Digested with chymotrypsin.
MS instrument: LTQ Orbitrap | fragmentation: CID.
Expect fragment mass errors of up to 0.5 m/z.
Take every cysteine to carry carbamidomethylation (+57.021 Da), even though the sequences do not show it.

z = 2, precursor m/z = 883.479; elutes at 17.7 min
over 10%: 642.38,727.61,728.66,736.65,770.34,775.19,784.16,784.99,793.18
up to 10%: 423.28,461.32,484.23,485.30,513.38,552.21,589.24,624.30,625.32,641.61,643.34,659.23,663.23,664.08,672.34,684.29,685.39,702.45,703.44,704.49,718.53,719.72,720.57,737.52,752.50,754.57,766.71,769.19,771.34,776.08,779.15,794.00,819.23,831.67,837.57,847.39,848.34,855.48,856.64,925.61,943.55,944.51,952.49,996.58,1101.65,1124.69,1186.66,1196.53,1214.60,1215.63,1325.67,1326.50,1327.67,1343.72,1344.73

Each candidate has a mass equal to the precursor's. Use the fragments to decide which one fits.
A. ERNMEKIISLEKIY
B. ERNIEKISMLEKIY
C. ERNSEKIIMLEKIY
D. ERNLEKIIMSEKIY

B
Per candidate, the matched b and y ions number 11 for A, 16 for B, 11 for C and 14 for D.

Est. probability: 0.99
Fragment assignments:
- y3, 423.28
- b4, 513.38
- b5-H2O, 624.30
- b5, 642.38
- b5 M+1, 643.34
- b12-H2O++, 727.61
- b12++, 736.65
- b6-H2O, 752.50
- b6, 770.34
- b6 M+1, 771.34
- b13-H2O++, 784.16
- b13++, 793.18
- a7, 855.48
- b8-H2O, 952.49
- y8, 996.58
- b9, 1101.65
- y9, 1124.69
- a10, 1186.66
- b10, 1214.60
- b10 M+1, 1215.63
- b11-H2O, 1325.67
- b11-H2O M+1, 1326.50
- b11, 1343.72
- b11 M+1, 1344.73